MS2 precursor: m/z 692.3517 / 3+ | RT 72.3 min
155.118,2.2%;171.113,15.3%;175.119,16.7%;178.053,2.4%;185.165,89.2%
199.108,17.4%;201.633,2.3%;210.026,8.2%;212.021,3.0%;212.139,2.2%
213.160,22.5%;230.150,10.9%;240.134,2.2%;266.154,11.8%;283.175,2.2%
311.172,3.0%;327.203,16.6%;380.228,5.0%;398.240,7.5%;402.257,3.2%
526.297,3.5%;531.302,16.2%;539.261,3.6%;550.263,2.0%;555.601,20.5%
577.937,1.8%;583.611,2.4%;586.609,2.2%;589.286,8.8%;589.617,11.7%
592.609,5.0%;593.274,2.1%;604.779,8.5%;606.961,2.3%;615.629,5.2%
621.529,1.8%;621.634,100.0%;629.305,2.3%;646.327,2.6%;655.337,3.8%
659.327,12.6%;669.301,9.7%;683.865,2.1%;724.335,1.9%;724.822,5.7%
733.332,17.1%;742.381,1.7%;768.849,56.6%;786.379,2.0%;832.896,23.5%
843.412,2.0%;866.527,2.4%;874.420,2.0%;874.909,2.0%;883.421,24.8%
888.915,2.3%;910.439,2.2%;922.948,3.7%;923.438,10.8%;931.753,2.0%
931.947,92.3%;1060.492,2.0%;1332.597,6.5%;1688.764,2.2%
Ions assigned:
171.113,int PT-28
175.119,y1
185.165,a2
199.108,int PT
201.633,y3(2+)
212.139,int TK-18
213.160,b2
230.150,int TK
266.154,y4(2+)
327.203,int PTK
398.240,int PTKA
402.257,y3
526.297,int PTKAQ
531.302,y4
539.261,y9(2+)
589.286,y15(3+)
589.617,y15(3+) M+1
604.779,y10(2+)
621.634,y16(3+)
629.305,y5-17
646.327,y5
655.337,int PTKAQE
659.327,y17(3+)
669.301,y11(2+)
724.822,y12-17(2+)
733.332,y12(2+)
742.381,y6-17
768.849,y13(2+)
832.896,y14(2+)
874.420,y15-18(2+)
874.909,y15-17(2+)
883.421,y15(2+)
922.948,y16-18(2+)
923.438,y16-17(2+)
931.947,y16(2+)
1060.492,y9-17
Top hit: VLPTKAQEMGC[Carbamidomethyl]TLDEARR, probability 0.99
Modifications: carbamidomethylation on C11 | Precursor error: +1.6 ppm | Matched intensity: 87% | Bonds covered: 13 of 17 | Protein: C2H2-type domain-containing protein (LtaPh_2903700, A0A640KKP7) | Residues: 117-134

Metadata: Species listed for the study: Leishmania tarentolae and Trypanosoma cruzi cruzi. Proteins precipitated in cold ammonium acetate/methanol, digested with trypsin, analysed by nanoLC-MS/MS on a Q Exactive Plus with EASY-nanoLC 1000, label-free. The digesting enzyme was trypsin. Ions fragmented via HCD.